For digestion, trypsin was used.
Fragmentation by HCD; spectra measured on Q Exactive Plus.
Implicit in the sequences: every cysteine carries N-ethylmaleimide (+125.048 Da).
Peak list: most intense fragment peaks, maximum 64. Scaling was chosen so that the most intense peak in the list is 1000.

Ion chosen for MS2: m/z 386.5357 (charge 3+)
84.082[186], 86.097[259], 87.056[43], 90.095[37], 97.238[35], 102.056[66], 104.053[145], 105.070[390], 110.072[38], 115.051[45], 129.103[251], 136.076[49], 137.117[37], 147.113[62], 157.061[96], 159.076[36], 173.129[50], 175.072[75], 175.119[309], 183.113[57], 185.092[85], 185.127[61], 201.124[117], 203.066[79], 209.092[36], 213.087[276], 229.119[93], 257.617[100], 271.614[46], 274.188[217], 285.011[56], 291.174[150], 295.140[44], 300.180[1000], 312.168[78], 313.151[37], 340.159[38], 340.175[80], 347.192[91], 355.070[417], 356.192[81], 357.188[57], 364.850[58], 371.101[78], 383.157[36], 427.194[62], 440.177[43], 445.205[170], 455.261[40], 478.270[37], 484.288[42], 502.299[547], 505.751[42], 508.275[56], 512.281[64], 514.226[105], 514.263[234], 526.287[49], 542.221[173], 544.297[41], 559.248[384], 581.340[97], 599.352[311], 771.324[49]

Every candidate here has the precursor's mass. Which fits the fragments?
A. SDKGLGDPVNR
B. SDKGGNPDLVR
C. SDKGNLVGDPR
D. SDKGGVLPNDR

(B)
Count the b and y ions that match: 3 for A, 10 for B, 3 for C and 4 for D.

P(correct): 99%
Peaks accounted for: {"y(5)^2": 300.180, "y(4)": 502.299, "b(6)": 559.248, "y(5)": 599.352, "y(1)": 175.119, "PD internal": 213.087, "Imm-L/I": 86.097, "y(2)": 274.188, "Imm-K-NH3": 84.082, "b(6)-NH3": 542.221, "b(5)": 445.205, "y(5)-H2O^2": 291.174, "DL-CO internal": 201.124, "y(5)-H2O": 581.340, "DL internal": 229.119, "PD-CO internal": 185.092, "b(2)": 203.066, "a(2)": 175.072, "b(5)-H2O": 427.194, "KGGN internal": 357.188, "b(8)": 771.324, "b(6)-NH3^2": 271.614, "GG internal": 115.051, "Imm-N": 87.056, "y(4)-H2O": 484.288, "b(3)-H2O": 313.151, "y(9)^2": 478.270}